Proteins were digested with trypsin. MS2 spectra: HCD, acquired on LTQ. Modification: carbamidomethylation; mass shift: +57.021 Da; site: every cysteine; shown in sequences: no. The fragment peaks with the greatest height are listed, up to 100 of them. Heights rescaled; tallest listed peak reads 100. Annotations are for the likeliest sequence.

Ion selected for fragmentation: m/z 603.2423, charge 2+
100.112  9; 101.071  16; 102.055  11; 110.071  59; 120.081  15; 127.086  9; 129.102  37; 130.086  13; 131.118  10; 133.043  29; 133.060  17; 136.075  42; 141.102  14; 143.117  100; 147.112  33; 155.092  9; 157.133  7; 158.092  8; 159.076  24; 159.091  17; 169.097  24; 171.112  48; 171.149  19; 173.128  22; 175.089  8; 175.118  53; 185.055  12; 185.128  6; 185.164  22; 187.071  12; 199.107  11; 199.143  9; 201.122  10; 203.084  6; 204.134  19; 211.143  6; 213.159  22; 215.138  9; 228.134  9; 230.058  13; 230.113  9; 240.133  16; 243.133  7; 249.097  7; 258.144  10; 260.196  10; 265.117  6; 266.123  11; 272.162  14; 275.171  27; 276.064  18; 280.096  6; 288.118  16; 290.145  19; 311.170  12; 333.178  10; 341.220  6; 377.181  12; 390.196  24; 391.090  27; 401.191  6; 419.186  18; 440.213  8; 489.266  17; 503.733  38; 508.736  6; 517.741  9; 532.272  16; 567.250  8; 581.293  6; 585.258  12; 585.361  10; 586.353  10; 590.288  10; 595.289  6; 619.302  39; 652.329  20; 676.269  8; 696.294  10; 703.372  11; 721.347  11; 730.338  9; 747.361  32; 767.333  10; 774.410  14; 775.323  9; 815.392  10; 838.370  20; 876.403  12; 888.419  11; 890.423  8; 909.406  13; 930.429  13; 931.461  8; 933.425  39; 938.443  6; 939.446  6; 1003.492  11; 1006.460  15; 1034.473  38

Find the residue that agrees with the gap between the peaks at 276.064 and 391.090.
Observed difference: 115.026. Matching residue: aspartate (D). Residue mass: 115.027.

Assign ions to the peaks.
ion	m/z
y(1)	147.112
y(2)	204.134
y(3)	275.171
y(4)	390.196
y(5)	489.266
y(6)	652.329
y(7)	815.392
b(2)	276.064
b(3)	391.090
y(1)-H2O	129.102
y(1)-NH3	130.086
y(3)-NH3	258.144
a(1)	133.043
Y immonium	136.075

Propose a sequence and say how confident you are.
- CDDYYVDAGK (99%)

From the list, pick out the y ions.
y1, y2, y3, y4, y5, y6 and y7.

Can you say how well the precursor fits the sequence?
theoretical_mz=603.2426; error=-0.5 ppm.

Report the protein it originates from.
(thale cress) hypothetical protein (AT9943_LOCUS15640, A0A7G2F313), residues 334 to 343 (shared; other genes: 4).

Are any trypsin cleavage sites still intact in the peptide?
Missed sites: 0.